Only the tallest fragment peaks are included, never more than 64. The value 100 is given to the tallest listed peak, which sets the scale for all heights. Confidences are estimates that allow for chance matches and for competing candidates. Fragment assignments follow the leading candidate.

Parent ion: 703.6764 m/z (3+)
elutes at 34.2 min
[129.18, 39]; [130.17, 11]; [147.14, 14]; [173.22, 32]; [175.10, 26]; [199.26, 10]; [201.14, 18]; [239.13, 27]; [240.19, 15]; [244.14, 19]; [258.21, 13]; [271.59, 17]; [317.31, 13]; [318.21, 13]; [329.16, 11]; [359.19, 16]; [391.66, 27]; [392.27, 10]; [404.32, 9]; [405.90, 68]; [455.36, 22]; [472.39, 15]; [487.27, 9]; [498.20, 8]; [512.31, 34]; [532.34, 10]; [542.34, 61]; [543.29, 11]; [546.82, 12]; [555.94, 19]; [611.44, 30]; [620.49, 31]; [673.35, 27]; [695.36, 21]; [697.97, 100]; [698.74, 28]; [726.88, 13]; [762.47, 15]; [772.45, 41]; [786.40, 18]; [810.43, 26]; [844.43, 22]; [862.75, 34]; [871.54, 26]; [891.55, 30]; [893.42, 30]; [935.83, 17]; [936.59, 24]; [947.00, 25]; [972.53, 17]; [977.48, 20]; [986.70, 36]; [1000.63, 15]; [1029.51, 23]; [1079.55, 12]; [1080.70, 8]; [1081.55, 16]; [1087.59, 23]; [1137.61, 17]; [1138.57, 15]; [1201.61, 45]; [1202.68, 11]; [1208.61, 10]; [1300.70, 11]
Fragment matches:
- 147.14: y1
- 404.32: y3
- 1137.61: y10
- 862.75: y15²⁺
- 935.83: y16²⁺
- 986.70: y17²⁺
- 239.13: b2
- 844.43: b7
- 972.53: b8
- 1029.51: b9
- 129.18: y1-H2O
- 498.20: b4-NH3
- 258.21: b4²⁺ or y2-H2O
- 1138.57: y10 M+1
Best match: HTFEEAEKGFDETLAKEK (0.99)
Formula: C93H141N23O33
Theoretical neutral mass: 2108.0062 Da
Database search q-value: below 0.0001

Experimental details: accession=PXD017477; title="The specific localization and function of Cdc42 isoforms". The sample material stems from Homo sapiens. Conditions of this sample: strain: HEK; material: cell lysate; extract: GFP-Trap immunoprecipitation, on-bead trypsin/LysC digest; time: 2 days after transfection. Digested with trypsin. Data were collected with HCD fragmentation on Orbitrap Fusion. Fragments were measured at unit resolution, so match them within 0.5 m/z.